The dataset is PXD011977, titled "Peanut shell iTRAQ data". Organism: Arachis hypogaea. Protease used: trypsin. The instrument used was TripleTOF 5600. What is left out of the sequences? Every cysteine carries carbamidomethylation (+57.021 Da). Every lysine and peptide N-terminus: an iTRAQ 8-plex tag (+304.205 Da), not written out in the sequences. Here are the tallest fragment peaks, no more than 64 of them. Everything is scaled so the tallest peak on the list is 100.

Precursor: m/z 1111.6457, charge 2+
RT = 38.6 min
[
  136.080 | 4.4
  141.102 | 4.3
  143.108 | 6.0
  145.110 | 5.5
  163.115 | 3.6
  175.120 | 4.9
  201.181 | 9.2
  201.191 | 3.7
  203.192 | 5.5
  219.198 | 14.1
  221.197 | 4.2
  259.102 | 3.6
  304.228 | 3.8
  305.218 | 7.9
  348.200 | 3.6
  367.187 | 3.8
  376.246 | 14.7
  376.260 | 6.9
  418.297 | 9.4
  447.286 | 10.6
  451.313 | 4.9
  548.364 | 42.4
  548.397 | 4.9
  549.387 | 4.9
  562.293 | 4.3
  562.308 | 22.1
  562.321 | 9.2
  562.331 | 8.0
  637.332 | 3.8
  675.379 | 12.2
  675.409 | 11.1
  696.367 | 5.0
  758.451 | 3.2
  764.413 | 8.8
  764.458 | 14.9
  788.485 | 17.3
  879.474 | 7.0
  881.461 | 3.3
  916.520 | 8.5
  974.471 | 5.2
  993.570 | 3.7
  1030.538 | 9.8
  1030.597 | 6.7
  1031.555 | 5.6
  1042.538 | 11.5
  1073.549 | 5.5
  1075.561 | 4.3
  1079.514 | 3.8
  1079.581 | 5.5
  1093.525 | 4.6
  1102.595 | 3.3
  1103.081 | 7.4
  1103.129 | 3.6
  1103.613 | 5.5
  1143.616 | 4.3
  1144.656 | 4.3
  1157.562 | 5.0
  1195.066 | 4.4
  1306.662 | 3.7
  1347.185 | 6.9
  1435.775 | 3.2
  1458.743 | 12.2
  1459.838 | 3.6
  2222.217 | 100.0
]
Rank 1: AADLLQNLSLDSEPK
Assignment confidence: 99%
Other contenders: n/a
Modified residues: only the fixed ones | Chemical formula: C83[13C]14H164N24[15N]2O32 | Monoisotopic mass: 2221.2415 Da | Precursor mass error: +15.9 ppm | Share of listed intensity explained: 29% | Precursor neutral mass: 2221.277 Da | Order not fixed by the main ion series: Q6-N7, S9-L10, S12-E13
Ion assignments: y1 451.313; y2 548.364; y4 764.458; y5 879.474; y7 1079.581; b1 376.246; b2 447.286; b3 562.308; b4 675.409; b5 788.485; b7 1030.597; p-NH3^2+ 1103.129